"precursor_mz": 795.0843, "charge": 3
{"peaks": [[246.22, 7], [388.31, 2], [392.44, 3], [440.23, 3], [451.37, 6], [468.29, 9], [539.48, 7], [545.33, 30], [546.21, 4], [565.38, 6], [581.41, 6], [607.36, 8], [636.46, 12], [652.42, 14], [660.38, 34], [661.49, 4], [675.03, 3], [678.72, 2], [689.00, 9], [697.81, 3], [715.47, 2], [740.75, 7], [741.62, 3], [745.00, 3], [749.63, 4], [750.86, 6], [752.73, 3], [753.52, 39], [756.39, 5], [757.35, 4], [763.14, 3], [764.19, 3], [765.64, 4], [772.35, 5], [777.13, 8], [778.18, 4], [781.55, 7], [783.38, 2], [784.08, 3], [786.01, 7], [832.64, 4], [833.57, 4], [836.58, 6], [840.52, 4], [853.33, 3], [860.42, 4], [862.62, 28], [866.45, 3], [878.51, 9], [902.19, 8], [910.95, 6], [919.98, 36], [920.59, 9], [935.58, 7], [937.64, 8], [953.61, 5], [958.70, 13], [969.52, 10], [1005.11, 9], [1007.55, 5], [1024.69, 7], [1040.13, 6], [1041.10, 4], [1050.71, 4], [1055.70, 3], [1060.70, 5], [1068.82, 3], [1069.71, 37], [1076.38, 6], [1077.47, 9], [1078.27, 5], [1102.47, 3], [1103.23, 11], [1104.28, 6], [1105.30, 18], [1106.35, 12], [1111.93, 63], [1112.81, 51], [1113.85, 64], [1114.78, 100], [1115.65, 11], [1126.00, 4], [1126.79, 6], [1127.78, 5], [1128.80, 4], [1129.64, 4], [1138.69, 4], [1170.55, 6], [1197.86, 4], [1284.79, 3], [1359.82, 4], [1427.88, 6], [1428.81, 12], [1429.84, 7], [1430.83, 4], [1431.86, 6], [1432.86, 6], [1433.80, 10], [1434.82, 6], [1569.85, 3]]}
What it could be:
1) (tmtpro)-YLAEK(tmtpro)YEW(diox)DVAEAR - very likely
PTMs: a TMTpro tag on the N-terminus, a TMTpro tag on K5 and dioxidation on W8 | Monoisotopic mass: 2382.2353 Da | Mass error: -1.8 ppm | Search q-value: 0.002 | From protein: Elongation factor 2 (EEF2, P13639) | Protein's organism: Homo sapiens
Assignments: 246.22 -> y2 | 468.29 -> b1 | 545.33 -> y5 | 546.21 -> y5 isotope | 581.41 -> b2 | 607.36 -> b5^2 | 652.42 -> b3 | 660.38 -> y6 | 661.49 -> y6 isotope | 689.00 -> b6^2 | 753.52 -> b7^2 | 781.55 -> b4 | 860.42 -> y7-H2O | 862.62 -> b8^2 | 866.45 -> y11^2 | 878.51 -> y7 | 919.98 -> b9^2 | 958.70 -> y13^2 | 969.52 -> b10^2 | 1005.11 -> b11^2 | 1007.55 -> y8 | 1069.71 -> b12^2 | 1105.30 -> b13^2 | 1170.55 -> y9 | 1359.82 -> b6-NH3

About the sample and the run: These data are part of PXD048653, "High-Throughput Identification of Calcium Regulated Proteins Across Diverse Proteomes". The sample was taken from Homo sapiens. Sample conditions: strain: HEK293T; material: cell lysate, soluble fraction after heating; treatment: thermal gradient 42-62 °C (PISA); fraction: 3. Proteolysis: trypsin. Instrument = Orbitrap Eclipse; fragmentation = CID. Fragment masses are of low resolution, good to about 0.5 m/z.